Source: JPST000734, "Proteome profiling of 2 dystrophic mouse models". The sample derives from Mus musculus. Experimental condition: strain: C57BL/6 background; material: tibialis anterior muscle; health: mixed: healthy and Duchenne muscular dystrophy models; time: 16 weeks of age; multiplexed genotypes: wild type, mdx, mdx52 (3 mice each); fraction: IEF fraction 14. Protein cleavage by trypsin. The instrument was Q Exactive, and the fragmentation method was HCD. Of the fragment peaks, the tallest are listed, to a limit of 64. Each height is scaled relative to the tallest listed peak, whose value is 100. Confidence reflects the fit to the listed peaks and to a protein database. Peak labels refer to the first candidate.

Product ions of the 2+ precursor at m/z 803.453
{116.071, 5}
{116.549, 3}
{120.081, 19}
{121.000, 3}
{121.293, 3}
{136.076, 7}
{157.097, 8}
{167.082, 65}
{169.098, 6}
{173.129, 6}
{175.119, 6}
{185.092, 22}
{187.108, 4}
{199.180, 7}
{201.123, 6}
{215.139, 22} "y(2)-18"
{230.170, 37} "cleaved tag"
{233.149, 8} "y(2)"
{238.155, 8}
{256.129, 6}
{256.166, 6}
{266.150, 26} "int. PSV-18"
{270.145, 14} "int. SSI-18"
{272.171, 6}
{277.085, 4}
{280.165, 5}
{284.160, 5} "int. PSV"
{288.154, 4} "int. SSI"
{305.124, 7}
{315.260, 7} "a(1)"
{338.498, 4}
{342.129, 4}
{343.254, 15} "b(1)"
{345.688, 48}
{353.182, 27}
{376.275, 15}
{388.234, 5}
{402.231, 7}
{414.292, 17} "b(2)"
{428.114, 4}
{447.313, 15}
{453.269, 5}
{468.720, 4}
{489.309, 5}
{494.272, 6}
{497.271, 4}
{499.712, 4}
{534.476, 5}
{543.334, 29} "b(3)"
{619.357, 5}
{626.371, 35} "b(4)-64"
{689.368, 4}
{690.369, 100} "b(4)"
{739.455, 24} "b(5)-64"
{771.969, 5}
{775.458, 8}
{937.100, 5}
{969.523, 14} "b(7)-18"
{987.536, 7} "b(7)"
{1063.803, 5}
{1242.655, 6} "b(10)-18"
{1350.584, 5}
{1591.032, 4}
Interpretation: [TMT6plex]-LAEM[Oxidation]LPSVSSILT
Confidence in the match: high
Next best: none
Mods: a TMT 6/10/11-plex tag on the N-terminus and oxidation on M4; Formula: C68[13C]4H125N14[15N]O23S; Cleavages seen: 6 of 12; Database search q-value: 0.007; Taxon: Mus musculus; Order not shown by the fragments: L5-S7, V8-I11, L12-T13